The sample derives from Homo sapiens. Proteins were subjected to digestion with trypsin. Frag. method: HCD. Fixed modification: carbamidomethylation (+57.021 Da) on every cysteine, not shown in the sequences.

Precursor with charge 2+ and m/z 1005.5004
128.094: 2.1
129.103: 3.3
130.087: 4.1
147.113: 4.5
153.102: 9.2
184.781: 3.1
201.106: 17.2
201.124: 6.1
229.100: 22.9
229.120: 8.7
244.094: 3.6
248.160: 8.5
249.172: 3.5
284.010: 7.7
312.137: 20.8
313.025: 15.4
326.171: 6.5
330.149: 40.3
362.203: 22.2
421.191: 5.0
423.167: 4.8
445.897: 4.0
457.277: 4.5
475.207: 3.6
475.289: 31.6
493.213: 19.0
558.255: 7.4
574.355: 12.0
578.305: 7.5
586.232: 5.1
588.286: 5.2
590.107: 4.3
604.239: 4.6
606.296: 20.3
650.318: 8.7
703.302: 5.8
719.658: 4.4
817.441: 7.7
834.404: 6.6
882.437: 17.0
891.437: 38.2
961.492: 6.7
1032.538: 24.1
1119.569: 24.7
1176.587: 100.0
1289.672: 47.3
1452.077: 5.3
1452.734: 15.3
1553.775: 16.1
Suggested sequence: VEPMTYLGSSQNEVLNTK
Estimated probability: 99%
Other possibilities: none found
Modifications: none; Calculated monoisotopic mass: 2008.9776 Da; Precursor mass error: +4.3 ppm; Matched intensity: 83%; Bond coverage: 14 of 17; Source protein: Kinetochore-associated protein DSN1 homolog (DSN1, Q9H410); Position in protein: 254-271; Species: Homo sapiens; Observed mass: 2008.986 Da; Order not fixed by the main ion series: V1-E2, S10-Q11, N12-E13
Fragment matches: 1176.587 y11 | 1289.672 y12 | 330.149 PMT internal | 891.437 b8 | 475.289 y4 | 1119.569 y10 | 1032.538 y9 | 229.100 PM internal | 362.203 y3 | 312.137 PMT-H2O internal | 606.296 PMTYL internal | 493.213 PMTY internal | 201.106 PM-CO internal | 882.437 y16-H2O++ | 1553.775 y14 | 1452.734 y13 | 574.355 y5 | 229.120 b2 | 248.160 y2 | 817.441 y7 | 558.255 b5 | 834.404 b7 | 326.171 b3 | 201.124 a2 | 147.113 y1 | 457.277 y4-H2O | 130.087 y1-NH3 | 244.094 NE internal | 129.103 y1-H2O